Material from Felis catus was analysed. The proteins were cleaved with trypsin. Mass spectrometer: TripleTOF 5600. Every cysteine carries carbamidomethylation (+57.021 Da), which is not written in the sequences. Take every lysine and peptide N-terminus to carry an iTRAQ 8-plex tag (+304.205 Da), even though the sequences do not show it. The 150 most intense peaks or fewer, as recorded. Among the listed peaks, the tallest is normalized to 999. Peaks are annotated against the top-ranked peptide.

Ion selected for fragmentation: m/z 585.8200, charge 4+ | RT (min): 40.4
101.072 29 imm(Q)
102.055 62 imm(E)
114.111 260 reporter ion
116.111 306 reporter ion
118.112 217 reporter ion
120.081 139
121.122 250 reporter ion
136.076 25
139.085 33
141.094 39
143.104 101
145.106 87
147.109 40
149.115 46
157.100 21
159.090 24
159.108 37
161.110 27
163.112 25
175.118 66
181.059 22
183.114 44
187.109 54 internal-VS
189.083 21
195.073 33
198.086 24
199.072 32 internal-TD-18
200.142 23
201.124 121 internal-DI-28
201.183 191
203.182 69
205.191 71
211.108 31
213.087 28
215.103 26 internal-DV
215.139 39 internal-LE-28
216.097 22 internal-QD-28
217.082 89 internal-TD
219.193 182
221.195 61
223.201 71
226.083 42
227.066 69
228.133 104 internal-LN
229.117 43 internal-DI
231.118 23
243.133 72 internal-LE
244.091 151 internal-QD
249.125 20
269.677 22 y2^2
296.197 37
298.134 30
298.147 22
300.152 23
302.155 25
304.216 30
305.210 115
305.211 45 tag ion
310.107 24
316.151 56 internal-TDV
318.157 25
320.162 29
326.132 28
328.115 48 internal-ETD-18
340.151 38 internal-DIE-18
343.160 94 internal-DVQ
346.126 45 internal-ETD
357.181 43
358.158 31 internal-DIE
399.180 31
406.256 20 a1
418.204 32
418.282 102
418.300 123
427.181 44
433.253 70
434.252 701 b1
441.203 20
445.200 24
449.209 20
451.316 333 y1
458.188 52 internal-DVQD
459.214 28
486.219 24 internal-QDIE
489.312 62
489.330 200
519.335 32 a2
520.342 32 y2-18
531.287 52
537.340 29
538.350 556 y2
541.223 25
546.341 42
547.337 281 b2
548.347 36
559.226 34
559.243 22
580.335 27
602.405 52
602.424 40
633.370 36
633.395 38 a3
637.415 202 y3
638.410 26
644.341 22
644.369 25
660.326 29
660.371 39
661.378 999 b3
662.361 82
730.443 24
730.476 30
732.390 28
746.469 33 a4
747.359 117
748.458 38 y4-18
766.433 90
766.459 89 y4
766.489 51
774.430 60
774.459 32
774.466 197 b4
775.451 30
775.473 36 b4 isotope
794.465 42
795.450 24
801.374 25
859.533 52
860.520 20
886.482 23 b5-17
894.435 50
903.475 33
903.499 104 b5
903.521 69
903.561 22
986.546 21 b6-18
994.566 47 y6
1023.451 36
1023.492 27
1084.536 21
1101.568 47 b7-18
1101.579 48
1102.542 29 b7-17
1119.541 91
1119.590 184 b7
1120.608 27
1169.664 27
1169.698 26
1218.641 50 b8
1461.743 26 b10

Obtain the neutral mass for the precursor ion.
The expression (m/z − 1.00728) × 4 evaluates to 2339.251 Da.

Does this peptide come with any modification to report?
The answer is no.

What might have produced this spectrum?
ELNLETDVQDIEVSK (very strong, 99%)

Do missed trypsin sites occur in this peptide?
The peptide contains none.

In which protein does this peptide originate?
Plasminogen (PLG, A0ABI7ZLQ3), residues 644 to 658.

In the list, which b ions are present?
b1, b2, b3, b4, b5, b7, b8 and b10.

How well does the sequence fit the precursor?
With a calculated m/z of 585.8243, the error comes to -7.4 ppm.